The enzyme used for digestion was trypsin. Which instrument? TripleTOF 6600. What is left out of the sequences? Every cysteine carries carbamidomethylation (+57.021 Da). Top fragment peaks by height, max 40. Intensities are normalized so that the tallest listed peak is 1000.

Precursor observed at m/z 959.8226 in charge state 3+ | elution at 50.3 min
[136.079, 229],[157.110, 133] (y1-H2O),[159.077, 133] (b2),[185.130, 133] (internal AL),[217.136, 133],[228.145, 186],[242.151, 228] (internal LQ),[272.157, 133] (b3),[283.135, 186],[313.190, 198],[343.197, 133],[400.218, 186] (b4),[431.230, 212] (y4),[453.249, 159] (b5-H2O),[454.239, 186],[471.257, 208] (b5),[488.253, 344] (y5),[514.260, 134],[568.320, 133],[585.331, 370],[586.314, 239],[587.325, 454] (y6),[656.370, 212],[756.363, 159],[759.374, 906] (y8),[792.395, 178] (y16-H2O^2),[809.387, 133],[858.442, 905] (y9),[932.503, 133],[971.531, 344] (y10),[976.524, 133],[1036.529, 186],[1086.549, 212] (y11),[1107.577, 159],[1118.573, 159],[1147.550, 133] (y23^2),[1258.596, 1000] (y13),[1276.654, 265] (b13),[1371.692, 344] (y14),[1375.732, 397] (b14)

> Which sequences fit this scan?
SALQAIGVEAHQAVMIGDDIVGDVGGAQR
Match confidence: near certain
Alternative assignments: -

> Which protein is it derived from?
Phospholysine phosphohistidine inorganic pyrophosphate phosphatase (LHPP, Q9H008, Homo sapiens), residues 197 to 225.